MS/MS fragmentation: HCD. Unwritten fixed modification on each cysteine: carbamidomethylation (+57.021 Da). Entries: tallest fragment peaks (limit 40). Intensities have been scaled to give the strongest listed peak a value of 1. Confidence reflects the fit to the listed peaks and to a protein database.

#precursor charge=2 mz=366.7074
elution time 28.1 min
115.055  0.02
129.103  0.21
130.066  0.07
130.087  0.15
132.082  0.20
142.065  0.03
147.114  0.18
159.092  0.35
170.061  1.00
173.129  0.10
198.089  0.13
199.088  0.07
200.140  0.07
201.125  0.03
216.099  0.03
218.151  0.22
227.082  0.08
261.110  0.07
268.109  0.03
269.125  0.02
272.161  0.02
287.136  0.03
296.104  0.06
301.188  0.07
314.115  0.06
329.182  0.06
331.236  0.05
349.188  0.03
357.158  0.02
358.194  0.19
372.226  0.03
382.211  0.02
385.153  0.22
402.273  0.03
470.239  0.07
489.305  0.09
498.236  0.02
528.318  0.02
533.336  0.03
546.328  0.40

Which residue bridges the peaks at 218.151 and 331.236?
The gap comes to 113.085. The residue that fits is leucine or isoleucine (L/I), residue mass 113.084.

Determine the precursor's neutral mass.
M = (m/z − 1.00728) × 2 = 731.400 Da.

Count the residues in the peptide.
Number of residues: 7.

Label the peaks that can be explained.
147.114,y1+
218.151,y2+
331.236,y3+
402.273,y4+
489.305,y5+
546.328,y6+
129.103,y1-H2O+
130.087,y1-NH3+
200.140,y2-H2O+
201.125,y2-NH3+
528.318,y6-H2O+
358.194,p-NH3++
198.089,GSA-H2O internal
216.099,GSA internal
272.161,SAI internal
329.182,GSAI internal
159.092,imm. W

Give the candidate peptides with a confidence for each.
1. WGSAIAK | secure, 99%

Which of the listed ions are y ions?
y1, y2, y3, y4, y5 and y6.

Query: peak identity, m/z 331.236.
The peak at m/z 331.236 is y3+: the last 3 residues (IAK), charge 1+.

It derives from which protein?
Glycerol-3-phosphate dehydrogenase [NAD(+)], cytoplasmic (GPD1, P21695), residues 14 to 20.